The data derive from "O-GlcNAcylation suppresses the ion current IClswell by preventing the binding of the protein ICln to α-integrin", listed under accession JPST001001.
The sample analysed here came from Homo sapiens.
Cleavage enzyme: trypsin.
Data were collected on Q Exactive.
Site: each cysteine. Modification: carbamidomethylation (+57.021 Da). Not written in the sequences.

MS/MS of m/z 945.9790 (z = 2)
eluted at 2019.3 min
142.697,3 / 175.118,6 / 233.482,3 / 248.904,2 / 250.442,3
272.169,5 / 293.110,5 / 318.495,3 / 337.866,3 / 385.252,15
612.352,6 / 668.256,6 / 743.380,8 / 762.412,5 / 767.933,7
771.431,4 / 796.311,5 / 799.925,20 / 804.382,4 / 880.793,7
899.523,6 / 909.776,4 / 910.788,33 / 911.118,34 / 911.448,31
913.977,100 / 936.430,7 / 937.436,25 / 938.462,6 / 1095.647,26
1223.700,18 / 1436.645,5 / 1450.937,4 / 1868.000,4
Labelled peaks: 175.118 is y1, 385.252 is y3, 771.431 is y7, 899.523 is y8, 1095.647 is y10, 1223.700 is y12, 612.352 is y12^2, 743.380 is y14^2, 799.925 is y15^2, 293.110 is b2, 668.256 is b5, 796.311 is b7, 913.977 is prec-64^2
Best candidate: YEIM[+15.9949]DGAPVKGESIPIR - 99%
Modifications: oxidation on M4
Chemical formula: C83H135N21O27S
Error: -6.5 ppm
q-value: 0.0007
Organism: Homo sapiens